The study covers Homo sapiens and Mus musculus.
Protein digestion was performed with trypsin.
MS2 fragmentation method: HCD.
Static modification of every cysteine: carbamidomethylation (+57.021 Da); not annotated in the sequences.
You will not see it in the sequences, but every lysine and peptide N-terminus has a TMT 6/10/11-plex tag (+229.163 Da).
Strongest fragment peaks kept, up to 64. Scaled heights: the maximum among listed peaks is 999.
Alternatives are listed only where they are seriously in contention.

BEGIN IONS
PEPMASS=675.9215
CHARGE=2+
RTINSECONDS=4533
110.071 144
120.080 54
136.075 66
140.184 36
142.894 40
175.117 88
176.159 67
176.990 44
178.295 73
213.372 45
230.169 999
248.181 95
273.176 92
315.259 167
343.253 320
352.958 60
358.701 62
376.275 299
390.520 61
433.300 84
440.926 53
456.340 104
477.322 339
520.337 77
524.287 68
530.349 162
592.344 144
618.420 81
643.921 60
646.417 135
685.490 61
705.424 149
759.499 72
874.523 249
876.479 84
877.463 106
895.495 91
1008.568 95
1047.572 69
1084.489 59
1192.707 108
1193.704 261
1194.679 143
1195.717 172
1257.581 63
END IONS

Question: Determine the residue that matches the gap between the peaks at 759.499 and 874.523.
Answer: The spacing of 115.024 matches aspartate (D), whose residue mass is 115.027.

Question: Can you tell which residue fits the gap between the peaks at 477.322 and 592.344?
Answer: The match is aspartate (D): gap 115.022, residue mass 115.027.

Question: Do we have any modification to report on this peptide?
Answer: Yes, the peptide carries oxidation to kynurenine on W3.

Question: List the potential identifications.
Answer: LLW(kyn)IDTK
P(correct): 90%

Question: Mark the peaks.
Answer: {"230.169": "cleaved tag", "477.322": "y2", "343.253": "b1", "376.275": "y1", "874.523": "b5", "315.259": "a1", "705.424": "y4", "592.344": "y3", "646.417": "b3", "456.340": "b2", "895.495": "y5", "618.420": "a3", "759.499": "b4"}

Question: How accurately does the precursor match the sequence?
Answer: m/z calculated: 675.9235. Resulting error: -2.9 ppm.

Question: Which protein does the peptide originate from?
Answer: Mitochondrial proton/calcium exchanger protein (LETM1, O95202, Homo sapiens), residues 170 to 176 (shared; other genes: 2).

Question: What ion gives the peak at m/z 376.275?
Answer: The peak at m/z 376.275 is y1: the last residue (K), charge 1+.